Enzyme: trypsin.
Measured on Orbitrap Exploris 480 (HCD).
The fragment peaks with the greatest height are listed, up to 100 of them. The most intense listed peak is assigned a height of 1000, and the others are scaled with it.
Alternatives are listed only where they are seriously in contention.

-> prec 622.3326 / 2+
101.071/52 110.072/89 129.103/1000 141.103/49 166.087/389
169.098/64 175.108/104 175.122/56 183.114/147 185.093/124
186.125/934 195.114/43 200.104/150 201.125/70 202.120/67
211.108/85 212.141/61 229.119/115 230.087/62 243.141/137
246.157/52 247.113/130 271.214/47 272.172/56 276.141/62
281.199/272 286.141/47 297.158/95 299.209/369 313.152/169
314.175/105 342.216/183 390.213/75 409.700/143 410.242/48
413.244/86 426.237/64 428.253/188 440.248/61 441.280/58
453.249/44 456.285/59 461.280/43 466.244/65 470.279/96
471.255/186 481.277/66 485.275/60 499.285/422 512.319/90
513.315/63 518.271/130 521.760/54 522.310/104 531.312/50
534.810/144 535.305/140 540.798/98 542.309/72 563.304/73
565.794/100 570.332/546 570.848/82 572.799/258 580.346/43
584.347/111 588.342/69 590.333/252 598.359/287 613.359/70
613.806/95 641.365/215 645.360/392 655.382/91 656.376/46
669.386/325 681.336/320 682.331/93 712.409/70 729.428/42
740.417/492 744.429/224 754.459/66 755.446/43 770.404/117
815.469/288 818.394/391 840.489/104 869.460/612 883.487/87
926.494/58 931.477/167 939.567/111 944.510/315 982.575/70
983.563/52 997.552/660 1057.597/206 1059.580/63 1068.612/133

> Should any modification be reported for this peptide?
Yes. To be listed: oxidation on M2.

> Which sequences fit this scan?
VM[Oxidation]KEAFYIAR
ID confidence: 0.99

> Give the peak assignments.
997.552: y8, 869.460: y7, 740.417: y6, 499.285: y8++, 669.386: y5, 572.799: y9++, 590.333: precursor-CH4SO++, 342.216: y3-NH3, 183.114: b2-CH4SO, 247.113: b2, 522.310: y4, 540.798: y9-CH4SO++, 175.122: y1, 246.157: y2
Probable co-eluting peptide: GKIEAVGGKVEVG [z=2] - 175.108: y2, 186.125: b2, 299.209: b3, 428.253: b4, 588.342: y6, 598.359: b6, 645.360: y7, 655.382: b7, 712.409: b8, 744.429: y8, 815.469: y9, 939.567: b10, 944.510: y10, 1057.597: y11, 1068.612: b11